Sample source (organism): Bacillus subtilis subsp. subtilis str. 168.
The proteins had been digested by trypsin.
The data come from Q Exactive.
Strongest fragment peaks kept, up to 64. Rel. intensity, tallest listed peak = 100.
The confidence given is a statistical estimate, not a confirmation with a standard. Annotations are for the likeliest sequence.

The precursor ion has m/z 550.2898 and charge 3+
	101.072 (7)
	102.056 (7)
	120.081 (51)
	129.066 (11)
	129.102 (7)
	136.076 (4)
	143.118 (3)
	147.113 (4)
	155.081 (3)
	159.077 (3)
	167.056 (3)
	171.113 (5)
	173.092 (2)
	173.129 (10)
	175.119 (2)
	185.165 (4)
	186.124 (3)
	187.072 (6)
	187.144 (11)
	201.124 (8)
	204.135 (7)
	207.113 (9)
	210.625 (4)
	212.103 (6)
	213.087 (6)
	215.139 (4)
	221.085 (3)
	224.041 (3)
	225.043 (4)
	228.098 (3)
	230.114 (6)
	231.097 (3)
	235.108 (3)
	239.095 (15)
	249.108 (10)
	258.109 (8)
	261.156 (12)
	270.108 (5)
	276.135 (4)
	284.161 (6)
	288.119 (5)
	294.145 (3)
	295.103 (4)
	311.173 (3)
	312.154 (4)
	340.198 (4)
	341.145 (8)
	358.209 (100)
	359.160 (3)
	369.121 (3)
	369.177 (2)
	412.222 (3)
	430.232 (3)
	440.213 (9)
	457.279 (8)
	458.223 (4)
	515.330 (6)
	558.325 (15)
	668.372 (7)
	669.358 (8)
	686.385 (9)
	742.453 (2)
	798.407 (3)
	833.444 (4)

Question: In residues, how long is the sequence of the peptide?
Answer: The peptide has 17 residues.

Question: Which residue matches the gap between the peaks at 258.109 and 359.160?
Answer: They sit 101.051 apart, and that matches threonine (T) (residue mass 101.048).

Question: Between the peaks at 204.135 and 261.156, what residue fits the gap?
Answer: The gap equals 57.021 and corresponds to glycine (G), which has a residue mass of 57.021.

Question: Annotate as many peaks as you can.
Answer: a2+ = 101.07 | E immonium = 102.06 | F immonium = 120.08 | b2+ = 129.07 | y1-H2O+ = 129.10 | internal LG-CO = 143.12 | y1+ = 147.11 | internal PG = 155.08 | internal GT = 159.08 | internal LG = 171.11 | internal TV-CO = 173.13 | y2-H2O+ = 186.12 | internal GE = 187.07 | internal TV = 201.12 | y2+ = 204.14 | internal SF-CO = 207.11 | internal PGG = 212.10 | internal ET-H2O = 213.09 | a3+ = 230.11 | internal ET = 231.10 | internal SF = 235.11 | b3+ = 258.11 | y3+ = 261.16 | internal GET-H2O = 270.11 | internal FQ = 276.14 | internal GET = 288.12 | internal VPGG = 311.17 | y4-H2O+ = 340.20 | b4-H2O+ = 341.15 | y4+ = 358.21 | b4+ = 359.16 | a5+ = 430.23 | b5-H2O+ = 440.21 | y5+ = 457.28 | b5+ = 458.22 | y6+ = 558.33 | y7-H2O+ = 668.37 | y7-NH3+ = 669.36 | y7+ = 686.39 | b9-H2O+ = 798.41

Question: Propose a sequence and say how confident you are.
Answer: AGETVLGTSFQTVPGGK
Estimated confidence: confident